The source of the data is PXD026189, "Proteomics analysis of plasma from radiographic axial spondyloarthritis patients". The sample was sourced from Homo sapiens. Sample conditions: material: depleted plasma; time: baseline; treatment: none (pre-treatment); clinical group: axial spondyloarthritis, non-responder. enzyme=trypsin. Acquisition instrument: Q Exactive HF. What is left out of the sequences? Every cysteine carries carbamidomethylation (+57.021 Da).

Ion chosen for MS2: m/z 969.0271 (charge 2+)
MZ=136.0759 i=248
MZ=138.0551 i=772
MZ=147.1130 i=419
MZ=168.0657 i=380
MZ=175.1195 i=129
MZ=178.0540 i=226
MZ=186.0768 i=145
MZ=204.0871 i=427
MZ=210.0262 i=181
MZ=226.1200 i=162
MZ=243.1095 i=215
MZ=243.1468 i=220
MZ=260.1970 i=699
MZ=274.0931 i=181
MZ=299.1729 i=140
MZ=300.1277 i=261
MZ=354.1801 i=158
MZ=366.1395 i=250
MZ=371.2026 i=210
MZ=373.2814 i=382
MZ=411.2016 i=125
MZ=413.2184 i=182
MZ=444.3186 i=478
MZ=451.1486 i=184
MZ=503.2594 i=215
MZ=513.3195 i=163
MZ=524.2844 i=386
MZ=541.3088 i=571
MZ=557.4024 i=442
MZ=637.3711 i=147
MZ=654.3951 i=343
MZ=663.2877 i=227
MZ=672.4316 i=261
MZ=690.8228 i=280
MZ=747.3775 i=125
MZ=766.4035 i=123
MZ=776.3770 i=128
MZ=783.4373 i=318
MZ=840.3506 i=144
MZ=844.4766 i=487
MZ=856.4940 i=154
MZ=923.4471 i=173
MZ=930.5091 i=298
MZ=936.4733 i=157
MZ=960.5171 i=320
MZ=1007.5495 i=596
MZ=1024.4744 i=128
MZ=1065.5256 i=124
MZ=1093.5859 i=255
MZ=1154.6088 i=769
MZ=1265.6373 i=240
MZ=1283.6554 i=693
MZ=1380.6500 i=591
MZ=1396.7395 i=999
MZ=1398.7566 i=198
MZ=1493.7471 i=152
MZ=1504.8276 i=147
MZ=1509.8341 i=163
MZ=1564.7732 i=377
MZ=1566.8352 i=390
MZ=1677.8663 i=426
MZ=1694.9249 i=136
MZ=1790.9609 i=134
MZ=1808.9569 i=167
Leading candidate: KNQGILEFYGDDIALLK
Confidence: 0.99
Modifications: none
Chemical formula: C89H141N21O27
Precursor error: +4.7 ppm
Explained intensity: 75%
Backbone bonds with an ion: 15 of 16
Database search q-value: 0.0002
Protein: Complement C2 (C2, P06681)
Location: 550-566
Precursor neutral mass: 1936.040 Da
Peak assignments:
m/z 136.0759: Y immonium
m/z 147.1130: y1
m/z 226.1200: b2-NH3
m/z 243.1095: NQ internal
m/z 243.1468: b2
m/z 260.1970: y2
m/z 299.1729: QGI internal
m/z 354.1801: b3-NH3
m/z 371.2026: b3
m/z 373.2814: y3
m/z 411.2016: b4-NH3
m/z 413.2184: NQGI internal
m/z 444.3186: y4
m/z 451.1486: YGDD internal
m/z 513.3195: a5
m/z 524.2844: b5-NH3
m/z 541.3088: b5
m/z 557.4024: y5
m/z 637.3711: b6-NH3
m/z 654.3951: b6
m/z 672.4316: y6
m/z 690.8228: b12 2+
m/z 747.3775: b13 2+
m/z 766.4035: b7-NH3
m/z 783.4373: b7
m/z 844.4766: y8
m/z 930.5091: b8
m/z 960.5171: prec-NH3 2+
m/z 1007.5495: y9
m/z 1093.5859: b9
m/z 1154.6088: y10
m/z 1265.6373: b11
m/z 1283.6554: y11
m/z 1380.6500: b12
m/z 1396.7395: y12
m/z 1493.7471: b13
m/z 1509.8341: y13
m/z 1564.7732: b14
m/z 1566.8352: y14
m/z 1677.8663: b15
m/z 1694.9249: y15
m/z 1790.9609: b16
m/z 1808.9569: y16